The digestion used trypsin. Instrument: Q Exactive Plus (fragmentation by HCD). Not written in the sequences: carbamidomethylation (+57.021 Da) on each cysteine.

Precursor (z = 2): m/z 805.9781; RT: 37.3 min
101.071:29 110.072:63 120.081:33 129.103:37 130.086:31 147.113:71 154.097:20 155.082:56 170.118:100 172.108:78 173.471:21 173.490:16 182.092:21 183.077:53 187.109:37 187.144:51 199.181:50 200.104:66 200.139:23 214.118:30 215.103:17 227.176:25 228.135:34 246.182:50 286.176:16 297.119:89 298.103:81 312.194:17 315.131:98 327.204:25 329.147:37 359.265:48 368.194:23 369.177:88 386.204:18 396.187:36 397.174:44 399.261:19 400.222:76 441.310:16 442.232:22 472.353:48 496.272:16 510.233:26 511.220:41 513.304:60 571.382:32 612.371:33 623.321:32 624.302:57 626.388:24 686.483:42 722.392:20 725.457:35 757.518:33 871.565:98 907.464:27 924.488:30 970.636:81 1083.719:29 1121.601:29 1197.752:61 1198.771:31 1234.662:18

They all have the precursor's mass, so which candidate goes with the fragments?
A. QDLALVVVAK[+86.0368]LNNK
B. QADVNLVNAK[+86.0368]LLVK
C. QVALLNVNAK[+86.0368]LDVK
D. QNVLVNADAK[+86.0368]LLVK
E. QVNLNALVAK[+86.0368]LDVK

Option B. The matched b and y ions number 1 for A, 12 for B, 3 for C, 6 for D and 3 for E.

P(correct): 0.90
Identified fragments: y7 = 871.565, b3 = 315.131, b3-H2O = 297.119, b3-NH3 = 298.103, y8 = 970.636, a2 = 172.108, int(NAK[+86.0368]) = 400.222, y1 = 147.113, b2 = 200.104, y10 = 1197.752, int(NAK[+86.0368]L) = 513.304, b6-NH3 = 624.302, b2-NH3 = 183.077, int(LL-CO) = 199.181, y2 = 246.182, y3 = 359.265, y4 = 472.353, b4-NH3 = 397.174, y5 = 686.483, b5-NH3 = 511.220, int(DVN) = 329.147, int(DV-CO) = 187.109, y1-H2O = 129.103, b4-H2O = 396.187, int(NL) = 228.135, y6 = 757.518, b6-H2O = 623.321, y1-NH3 = 130.086, int(VN) = 214.118, y9 = 1083.719, b10-H2O = 1121.601, a1 = 101.071, b9-H2O = 907.464, b5-H2O = 510.233, int(LL) = 227.176, int(VNL) = 327.204, int(NL-CO) = 200.139, int(DVNL) = 442.232, b2-H2O = 182.092, b7-H2O = 722.392, int(AK[+86.0368]L) = 399.261, int(DV) = 215.103, int(AK[+86.0368]) = 286.176, int(K[+86.0368]LL) = 441.310